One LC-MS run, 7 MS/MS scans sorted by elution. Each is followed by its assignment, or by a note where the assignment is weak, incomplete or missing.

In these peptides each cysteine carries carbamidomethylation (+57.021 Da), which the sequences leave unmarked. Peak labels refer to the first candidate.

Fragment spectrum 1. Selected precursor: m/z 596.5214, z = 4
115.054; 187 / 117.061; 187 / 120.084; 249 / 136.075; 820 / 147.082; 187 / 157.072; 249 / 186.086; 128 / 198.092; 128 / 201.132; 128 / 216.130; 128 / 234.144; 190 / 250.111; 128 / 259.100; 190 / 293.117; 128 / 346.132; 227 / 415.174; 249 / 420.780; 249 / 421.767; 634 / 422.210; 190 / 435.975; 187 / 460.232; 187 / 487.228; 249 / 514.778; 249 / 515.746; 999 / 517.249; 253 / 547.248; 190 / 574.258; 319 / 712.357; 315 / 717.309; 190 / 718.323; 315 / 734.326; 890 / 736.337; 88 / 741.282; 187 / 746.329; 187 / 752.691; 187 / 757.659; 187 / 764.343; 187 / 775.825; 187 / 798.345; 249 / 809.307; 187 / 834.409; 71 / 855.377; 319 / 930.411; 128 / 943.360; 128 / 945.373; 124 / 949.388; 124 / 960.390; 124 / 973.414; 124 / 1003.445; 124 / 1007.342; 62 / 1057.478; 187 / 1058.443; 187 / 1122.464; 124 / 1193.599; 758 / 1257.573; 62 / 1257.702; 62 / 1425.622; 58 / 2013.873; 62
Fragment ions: none made
Candidate peptides: unidentified

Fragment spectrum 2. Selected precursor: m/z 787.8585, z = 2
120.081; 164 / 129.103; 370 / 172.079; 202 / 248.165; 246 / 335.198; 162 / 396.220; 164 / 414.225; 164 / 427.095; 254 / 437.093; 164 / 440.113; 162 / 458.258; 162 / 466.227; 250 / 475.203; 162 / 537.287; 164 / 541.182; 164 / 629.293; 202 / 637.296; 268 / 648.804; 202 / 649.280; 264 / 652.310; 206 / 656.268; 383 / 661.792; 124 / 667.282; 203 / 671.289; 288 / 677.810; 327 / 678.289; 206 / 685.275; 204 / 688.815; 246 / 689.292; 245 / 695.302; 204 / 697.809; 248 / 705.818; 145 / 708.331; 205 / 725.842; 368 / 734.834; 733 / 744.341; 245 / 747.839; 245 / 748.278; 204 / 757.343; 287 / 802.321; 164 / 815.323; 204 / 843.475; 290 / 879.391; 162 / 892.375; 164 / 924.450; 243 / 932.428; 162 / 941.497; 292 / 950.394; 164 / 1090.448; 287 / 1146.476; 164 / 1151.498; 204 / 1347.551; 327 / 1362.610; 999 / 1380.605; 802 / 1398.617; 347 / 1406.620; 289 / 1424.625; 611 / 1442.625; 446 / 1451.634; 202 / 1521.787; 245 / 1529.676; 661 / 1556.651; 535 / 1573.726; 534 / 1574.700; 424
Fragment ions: none made
Candidate peptides: not identified

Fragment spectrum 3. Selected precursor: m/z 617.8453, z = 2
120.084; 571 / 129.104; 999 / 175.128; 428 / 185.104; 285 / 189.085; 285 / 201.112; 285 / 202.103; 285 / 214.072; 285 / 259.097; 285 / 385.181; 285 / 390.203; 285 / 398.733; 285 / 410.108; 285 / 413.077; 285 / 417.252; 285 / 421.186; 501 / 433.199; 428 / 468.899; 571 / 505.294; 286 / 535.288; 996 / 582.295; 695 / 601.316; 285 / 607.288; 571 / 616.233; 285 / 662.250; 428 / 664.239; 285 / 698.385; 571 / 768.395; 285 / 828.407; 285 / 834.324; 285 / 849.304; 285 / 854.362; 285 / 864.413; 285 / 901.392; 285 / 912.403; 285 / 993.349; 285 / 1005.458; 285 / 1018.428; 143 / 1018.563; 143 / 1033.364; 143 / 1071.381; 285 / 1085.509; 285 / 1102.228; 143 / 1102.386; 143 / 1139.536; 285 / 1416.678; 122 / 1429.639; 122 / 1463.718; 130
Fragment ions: none made
Candidate peptides: unidentified

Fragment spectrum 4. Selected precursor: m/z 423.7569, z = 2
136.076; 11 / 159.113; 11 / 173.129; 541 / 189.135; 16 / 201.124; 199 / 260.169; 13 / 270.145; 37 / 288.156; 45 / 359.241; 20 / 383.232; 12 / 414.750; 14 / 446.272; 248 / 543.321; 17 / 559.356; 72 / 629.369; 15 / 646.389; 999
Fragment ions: {"y3": 359.24, "y4": 446.27, "y5": 559.36, "y6": 646.39, "b2": 201.12, "b3": 288.16, "y6-NH3": 629.37, "b3-H2O": 270.15, "b4-H2O": 383.23, "a2": 173.13, "precursor-H2O 2+": 414.75}
Candidate peptides:
1. SISLSIAR [low]

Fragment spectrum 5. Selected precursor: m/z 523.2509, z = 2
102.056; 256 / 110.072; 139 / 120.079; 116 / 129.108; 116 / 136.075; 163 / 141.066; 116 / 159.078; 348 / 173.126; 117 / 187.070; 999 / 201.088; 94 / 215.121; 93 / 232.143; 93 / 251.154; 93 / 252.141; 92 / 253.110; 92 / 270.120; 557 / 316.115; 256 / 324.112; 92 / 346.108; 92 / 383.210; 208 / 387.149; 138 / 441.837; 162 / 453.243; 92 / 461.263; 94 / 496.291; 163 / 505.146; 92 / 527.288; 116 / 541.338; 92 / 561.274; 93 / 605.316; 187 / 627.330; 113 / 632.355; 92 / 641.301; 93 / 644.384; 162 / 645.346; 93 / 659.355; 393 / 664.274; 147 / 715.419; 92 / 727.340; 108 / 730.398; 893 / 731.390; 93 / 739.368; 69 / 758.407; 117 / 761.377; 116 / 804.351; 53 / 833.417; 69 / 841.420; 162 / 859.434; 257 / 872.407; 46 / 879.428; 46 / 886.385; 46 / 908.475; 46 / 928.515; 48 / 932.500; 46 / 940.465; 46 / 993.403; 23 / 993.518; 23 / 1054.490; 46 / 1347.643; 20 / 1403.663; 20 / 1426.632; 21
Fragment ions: none made
Candidate peptides: not identified

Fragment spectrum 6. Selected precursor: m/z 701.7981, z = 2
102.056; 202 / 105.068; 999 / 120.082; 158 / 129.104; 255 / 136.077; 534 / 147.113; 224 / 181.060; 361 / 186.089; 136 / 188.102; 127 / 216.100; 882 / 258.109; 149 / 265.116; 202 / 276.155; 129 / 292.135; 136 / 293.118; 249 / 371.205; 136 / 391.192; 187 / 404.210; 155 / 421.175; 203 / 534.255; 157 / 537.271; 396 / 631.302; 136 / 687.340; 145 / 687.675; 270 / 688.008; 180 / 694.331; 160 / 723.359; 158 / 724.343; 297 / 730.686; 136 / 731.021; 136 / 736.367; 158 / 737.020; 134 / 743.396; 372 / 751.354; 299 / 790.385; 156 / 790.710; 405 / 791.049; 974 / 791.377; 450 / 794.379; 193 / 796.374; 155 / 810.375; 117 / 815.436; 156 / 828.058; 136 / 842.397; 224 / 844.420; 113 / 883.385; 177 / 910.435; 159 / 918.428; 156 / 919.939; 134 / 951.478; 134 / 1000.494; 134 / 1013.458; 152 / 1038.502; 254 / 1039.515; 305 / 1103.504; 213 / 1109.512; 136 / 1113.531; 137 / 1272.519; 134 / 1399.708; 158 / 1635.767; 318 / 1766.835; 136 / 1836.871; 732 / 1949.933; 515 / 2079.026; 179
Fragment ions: none made
Candidate peptides: no reliable match

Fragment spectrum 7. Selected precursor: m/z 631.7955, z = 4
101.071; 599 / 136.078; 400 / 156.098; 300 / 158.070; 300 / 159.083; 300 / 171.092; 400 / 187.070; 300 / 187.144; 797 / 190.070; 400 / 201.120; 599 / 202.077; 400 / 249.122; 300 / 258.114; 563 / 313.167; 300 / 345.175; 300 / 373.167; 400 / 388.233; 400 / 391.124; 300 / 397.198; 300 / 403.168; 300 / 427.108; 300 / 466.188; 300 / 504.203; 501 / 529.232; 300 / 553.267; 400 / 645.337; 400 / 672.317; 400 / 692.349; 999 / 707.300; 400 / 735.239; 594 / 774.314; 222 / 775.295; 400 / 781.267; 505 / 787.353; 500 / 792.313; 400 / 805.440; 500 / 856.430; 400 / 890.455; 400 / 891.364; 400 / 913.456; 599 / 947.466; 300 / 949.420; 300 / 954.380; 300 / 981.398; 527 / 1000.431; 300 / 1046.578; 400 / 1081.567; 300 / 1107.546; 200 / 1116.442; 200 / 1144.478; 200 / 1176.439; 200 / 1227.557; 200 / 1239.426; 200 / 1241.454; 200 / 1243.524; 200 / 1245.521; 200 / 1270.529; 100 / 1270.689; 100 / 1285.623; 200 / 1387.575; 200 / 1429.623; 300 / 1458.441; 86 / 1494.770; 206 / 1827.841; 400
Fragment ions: none made
Candidate peptides: unidentified

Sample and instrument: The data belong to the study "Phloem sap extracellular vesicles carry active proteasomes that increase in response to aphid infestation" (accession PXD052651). In terms of species, the sample is from Cucumis melo var. momordica. Sample details: material: phloem sap extracellular vesicles. Proteins were cut into peptides with trypsin. Which instrument? TripleTOF 5600.